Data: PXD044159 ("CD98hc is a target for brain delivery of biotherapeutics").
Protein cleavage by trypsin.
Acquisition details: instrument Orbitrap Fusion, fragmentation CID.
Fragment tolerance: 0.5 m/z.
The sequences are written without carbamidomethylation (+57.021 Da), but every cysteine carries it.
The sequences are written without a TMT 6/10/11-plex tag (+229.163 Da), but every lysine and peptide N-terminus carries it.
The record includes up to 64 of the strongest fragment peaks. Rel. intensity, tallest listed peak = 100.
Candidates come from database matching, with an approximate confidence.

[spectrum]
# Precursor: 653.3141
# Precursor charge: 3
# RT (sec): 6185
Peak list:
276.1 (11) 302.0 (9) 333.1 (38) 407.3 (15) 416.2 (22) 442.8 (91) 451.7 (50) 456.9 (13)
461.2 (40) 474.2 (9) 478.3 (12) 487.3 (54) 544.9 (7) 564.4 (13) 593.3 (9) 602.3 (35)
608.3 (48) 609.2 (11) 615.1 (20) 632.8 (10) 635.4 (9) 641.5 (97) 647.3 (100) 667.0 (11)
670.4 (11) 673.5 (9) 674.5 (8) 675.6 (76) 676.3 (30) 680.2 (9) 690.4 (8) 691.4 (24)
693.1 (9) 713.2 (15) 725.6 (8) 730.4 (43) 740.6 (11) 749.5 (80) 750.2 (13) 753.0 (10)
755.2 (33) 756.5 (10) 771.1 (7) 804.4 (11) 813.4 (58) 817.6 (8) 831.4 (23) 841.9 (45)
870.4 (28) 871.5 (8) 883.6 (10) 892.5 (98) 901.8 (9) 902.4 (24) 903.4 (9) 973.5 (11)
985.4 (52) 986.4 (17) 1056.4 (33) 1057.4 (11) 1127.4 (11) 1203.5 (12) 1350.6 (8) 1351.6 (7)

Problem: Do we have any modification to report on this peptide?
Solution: Modifications to report: none.

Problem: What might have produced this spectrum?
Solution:
- PSQGMTAADDFFQGTR, probability 0.99

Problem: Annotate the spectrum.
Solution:
mz,ion
647.3,precursor-H2O 3+
892.5,b15 2+
749.5,b12 2+
675.6,b11 2+
813.4,b13 2+ or b6-H2O
487.3,b8 2+
985.4,y8
451.7,b7 2+
608.3,y5
841.9,b14 2+
730.4,b5
461.2,y4
333.1,y3
602.3,b10 2+
1056.4,y9
755.2,y6
870.4,y7
902.4,b7
831.4,b6
416.2,b6 2+
615.1,y11 2+
986.4,y8 iso1
564.4,y10 2+
478.3,b8-H2O 2+
1203.5,b10
973.5,b8
667.0,b11-H2O 2+
1057.4,y9 iso1
609.2,y5 iso1
276.1,y2
804.4,b13-H2O 2+
1127.4,y10
883.6,b15-H2O 2+
903.4,b7 iso1
680.2,y12 2+
593.3,b10-H2O 2+
871.5,y7 iso1
1350.6,b11
1351.6,b11 iso1
544.9,b9 2+